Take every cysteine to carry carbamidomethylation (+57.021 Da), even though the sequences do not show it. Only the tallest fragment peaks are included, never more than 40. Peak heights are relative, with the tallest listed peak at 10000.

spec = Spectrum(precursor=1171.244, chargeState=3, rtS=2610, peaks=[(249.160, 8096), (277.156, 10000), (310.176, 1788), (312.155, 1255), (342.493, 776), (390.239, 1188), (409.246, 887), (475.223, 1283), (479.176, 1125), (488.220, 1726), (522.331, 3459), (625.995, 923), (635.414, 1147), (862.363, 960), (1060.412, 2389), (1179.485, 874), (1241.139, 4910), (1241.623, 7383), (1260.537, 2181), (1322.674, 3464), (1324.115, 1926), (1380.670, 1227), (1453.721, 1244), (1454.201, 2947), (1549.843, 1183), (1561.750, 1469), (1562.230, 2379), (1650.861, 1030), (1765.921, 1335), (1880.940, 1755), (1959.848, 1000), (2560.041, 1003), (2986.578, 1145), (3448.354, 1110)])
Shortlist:
  YLISEFDYPNFEIDDTVKNEMNQAILVYK, probability 90%
PTMs: none | Chemical formula: C161H239N35O51S | Matched intensity: 48% | Residues whose order the peaks leave open: Y1-L2, S4-I13, D15-T16, V17-K18, N19-A24, Y28-K29
Peak annotations: 310.18 y2, 409.25 y3, 522.33 y4, 635.41 y5, 1322.67 y11, 1549.84 y13, 1765.92 y15, 1880.94 y16, 1561.75 y26++, 277.16 b2, 390.24 b3, 249.16 a2, 479.18 int SEFD

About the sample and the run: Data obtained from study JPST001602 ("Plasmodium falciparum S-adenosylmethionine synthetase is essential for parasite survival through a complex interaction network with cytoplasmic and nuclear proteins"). Biotin labelling (50 µM); streptavidin bead enrichment; SP3 tryptic digestion; nanoLC on HSS-T3 C18 with a 40-min gradient; Orbitrap Exploris 480 positive-mode DDA Top10; label-free quantification in MaxQuant; three technical replicates. Experimental condition: organism: Plasmodium falciparum; strain: NF54; extract: streptavidin pull-down of biotinylated proteins; method: nanoLC-MS/MS Orbitrap Exploris 480 DDA positive mode. Protease: trypsin. Tandem mass spectra were obtained by HCD.